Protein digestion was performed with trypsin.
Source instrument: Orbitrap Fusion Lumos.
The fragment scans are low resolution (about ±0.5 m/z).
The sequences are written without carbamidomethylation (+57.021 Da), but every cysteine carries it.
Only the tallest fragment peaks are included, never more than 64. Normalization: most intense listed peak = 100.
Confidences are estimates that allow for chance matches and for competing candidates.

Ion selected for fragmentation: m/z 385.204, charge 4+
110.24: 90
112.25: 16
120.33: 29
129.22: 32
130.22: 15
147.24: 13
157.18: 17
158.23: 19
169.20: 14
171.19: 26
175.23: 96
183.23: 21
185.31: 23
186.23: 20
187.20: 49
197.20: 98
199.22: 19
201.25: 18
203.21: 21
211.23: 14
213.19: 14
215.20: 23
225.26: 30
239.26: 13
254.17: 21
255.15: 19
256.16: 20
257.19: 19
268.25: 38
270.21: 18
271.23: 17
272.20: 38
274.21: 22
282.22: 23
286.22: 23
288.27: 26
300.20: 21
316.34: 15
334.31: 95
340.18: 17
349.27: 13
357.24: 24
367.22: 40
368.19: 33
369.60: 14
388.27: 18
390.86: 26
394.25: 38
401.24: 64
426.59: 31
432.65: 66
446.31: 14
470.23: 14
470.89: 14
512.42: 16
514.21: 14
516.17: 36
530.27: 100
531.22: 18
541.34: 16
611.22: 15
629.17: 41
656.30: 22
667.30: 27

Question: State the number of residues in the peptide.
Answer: It contains 12 residues.

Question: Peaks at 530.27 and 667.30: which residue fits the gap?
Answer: The gap equals 137.03 and corresponds to histidine (H), which has a residue mass of 137.06.

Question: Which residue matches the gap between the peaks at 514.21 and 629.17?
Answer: The spacing of 114.96 matches aspartate (D), whose residue mass is 115.03.

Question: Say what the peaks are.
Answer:
175.23,y1
288.27,y2
401.24,y3
530.27,y4
667.30,y5
334.31,y5++
390.86,y6++
394.25,y9+++
432.65,y10+++
514.21,b4
629.17,b5
611.22,b5-H2O
110.24,imm. H
531.22,y4 isotope

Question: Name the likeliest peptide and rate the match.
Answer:
1. ELDRDEIHELIR, probability 99%

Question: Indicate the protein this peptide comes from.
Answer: Uncharacterized protein (SPN3US_0016, G5DEA9), residues 49 to 60.

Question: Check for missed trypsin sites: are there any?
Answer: The number of missed sites is 1: after R4.